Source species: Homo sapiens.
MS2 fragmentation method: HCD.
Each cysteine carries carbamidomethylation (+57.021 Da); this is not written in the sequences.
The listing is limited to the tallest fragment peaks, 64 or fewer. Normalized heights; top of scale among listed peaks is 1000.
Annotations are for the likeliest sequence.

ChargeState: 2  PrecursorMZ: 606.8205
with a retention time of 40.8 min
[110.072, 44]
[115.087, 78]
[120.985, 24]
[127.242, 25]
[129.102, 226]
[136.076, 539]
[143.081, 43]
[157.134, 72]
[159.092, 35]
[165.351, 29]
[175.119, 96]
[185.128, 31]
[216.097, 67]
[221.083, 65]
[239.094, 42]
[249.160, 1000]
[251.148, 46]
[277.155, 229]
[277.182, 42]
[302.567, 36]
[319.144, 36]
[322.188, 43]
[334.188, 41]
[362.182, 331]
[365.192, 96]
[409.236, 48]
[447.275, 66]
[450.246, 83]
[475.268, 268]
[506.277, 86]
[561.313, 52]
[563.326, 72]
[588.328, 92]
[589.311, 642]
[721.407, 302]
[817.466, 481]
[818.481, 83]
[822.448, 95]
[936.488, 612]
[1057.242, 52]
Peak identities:
ion	m/z
y1 +R	175.119
y2 +F	322.188
y3 +Q	450.246
y4 +L	563.326
y6 +GT	721.407
y7 +T	822.448
y8 +N	936.488
b2 +YI	277.155
a2	249.160
int NT	216.097
Y immonium	136.076
Best hit: YINTGTLQFR
Estimated probability: 99%
Mods: none
Elemental formula: C55H85N15O16
Calculated mass: 1211.6299 Da
Error: -2.8 ppm
Bond coverage: 7 of 9
Source protein: Ubinuclein-2 (UBN2, Q6ZU65)
Observed mass: 1211.626 Da